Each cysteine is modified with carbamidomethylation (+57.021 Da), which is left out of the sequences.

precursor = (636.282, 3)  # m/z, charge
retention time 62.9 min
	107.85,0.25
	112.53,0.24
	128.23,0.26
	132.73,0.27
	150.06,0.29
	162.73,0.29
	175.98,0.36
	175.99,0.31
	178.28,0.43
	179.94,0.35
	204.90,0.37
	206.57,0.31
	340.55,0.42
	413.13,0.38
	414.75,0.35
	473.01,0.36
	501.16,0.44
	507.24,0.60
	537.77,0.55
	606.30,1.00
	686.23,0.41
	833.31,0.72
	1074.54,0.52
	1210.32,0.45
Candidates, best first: {"CHDSWFPGSNLVSNMR": 0.90}
Formula: C81H119N25O25S2 | Matched intensity: 42% | Bonds covered: 5 of 15 | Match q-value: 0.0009 | From protein: E3 ubiquitin-protein ligase UBR3 (UBR3, Q6ZT12) | Order not shown by the fragments: C1-D3, S4-W5, P7-L11, S13-R16
Peak identities: b3 (413.13); y4 (507.24); y10²⁺ (537.77); y5 (606.30); b5 (686.23); b6 (833.31); y10 (1074.54)

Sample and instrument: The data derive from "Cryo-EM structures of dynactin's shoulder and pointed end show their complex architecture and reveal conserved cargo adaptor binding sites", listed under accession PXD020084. This sample is of Homo sapiens origin. Structural study of the dynactin complex combining cryo-EM with crosslinking mass spectrometry to build models of the shoulder and pointed end. Purified dynactin was crosslinked with BS3, digested, and crosslinked peptides were enriched by strong cation exchange and size exclusion chromatography fractionation before LC-MS/MS; crosslinks support subunit assignment. Conditions of this sample: run type: fraction series; material: purified dynactin complex from brain; treatment: BS3 crosslinking; dose: 1.5 mM BS3; time: 2 hours crosslinking at 4 °C; extract: strong cation exchange crosslink enrichment; fraction: SCX fractions 18-19. Digestion of the proteins employed trypsin. Data were collected on Orbitrap Fusion Lumos.